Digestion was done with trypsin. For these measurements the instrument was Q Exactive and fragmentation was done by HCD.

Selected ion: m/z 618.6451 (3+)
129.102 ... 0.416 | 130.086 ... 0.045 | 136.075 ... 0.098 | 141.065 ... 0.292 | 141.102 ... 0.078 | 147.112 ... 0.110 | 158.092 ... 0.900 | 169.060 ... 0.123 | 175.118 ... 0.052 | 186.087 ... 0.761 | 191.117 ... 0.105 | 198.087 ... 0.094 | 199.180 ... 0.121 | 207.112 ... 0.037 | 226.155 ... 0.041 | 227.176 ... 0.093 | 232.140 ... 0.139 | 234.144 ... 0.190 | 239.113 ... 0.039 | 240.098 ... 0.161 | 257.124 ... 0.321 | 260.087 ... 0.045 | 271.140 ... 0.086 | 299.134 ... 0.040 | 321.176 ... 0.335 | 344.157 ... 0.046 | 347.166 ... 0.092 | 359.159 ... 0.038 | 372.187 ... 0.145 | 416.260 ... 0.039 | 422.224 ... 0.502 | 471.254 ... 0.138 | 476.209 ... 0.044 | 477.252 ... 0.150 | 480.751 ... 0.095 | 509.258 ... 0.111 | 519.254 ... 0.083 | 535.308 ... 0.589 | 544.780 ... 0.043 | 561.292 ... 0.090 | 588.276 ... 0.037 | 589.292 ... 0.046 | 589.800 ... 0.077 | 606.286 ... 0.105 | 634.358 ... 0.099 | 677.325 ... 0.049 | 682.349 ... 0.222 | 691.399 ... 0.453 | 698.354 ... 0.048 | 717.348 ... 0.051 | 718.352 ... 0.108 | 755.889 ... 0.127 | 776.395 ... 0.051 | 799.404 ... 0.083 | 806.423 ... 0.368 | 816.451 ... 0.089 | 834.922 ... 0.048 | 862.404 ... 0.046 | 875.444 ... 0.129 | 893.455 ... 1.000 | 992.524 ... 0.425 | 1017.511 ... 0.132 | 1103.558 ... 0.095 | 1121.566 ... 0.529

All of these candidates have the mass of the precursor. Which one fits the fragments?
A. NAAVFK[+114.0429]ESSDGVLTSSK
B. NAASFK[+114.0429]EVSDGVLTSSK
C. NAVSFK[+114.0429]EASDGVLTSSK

Option B: NAASFK[+114.0429]EVSDGVLTSSK. Matching b and y ions: 12 for A, 19 for B and 12 for C.

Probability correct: 0.99
Annotation: 129.102 (y(1)-H2O), 130.086 (y(1)-NH3), 147.112 (y(1)), 158.092 (a(2)), 169.060 (b(2)-NH3), 186.087 (b(2)), 234.144 (y(2)), 239.113 (b(3)-H2O), 240.098 (b(3)-NH3), 257.124 (b(3)), 260.087 (SDG internal), 321.176 (y(3)), 344.157 (b(4)), 372.187 (K[+114.0429]E internal), 422.224 (y(4)), 471.254 (K[+114.0429]EV internal), 519.254 (FK[+114.0429]E internal), 535.308 (y(5)), 561.292 (y(11)²⁺), 606.286 (SFK[+114.0429]E internal), 682.349 (y(12)²⁺), 691.399 (y(7)), 755.889 (y(13)²⁺), 799.404 (y(14)²⁺), 806.423 (y(8)), 834.922 (y(15)²⁺), 862.404 (b(7)), 875.444 (y(9)-H2O), 893.455 (y(9)), 992.524 (y(10)), 1103.558 (y(11)-H2O), 1121.566 (y(11))